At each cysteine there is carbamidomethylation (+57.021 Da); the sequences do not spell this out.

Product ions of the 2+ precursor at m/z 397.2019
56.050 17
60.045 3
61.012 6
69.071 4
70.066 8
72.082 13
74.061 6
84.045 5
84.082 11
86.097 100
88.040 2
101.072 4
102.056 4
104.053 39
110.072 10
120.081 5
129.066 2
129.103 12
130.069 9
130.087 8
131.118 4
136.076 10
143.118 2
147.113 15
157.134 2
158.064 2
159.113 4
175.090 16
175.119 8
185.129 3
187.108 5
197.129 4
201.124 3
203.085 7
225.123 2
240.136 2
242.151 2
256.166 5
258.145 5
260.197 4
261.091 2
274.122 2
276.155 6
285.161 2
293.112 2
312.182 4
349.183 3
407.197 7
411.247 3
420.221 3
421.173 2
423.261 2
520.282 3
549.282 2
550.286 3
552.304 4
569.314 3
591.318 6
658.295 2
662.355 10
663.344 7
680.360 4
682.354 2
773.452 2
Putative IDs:
#1 MAALMEK: 99%
Mass error: +2.3 ppm; Bonds covered: 6 of 6; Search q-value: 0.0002; Stretches of unproven order: none
Peak annotations:
| m/z | ion |
|---|---|
| 84.045 | Imm-E-H2O |
| 84.082 | Imm-K-NH3 |
| 86.097 | Imm-L/I |
| 102.056 | Imm-E |
| 104.053 | Imm-M |
| 129.103 | y1-H2O |
| 130.087 | y1-NH3 |
| 147.113 | y1 |
| 157.134 | internal-AL-CO |
| 175.090 | a2 |
| 185.129 | internal-AL |
| 203.085 | b2 |
| 256.166 | internal-AAL |
| 258.145 | y2-H2O |
| 261.091 | internal-ME |
| 274.122 | b3 |
| 276.155 | y2 |
| 407.197 | y3 |
| 520.282 | y4 |
| 591.318 | y5 |
| 662.355 | y6 |

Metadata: Enzyme: trypsin. Precursors were fragmented using HCD.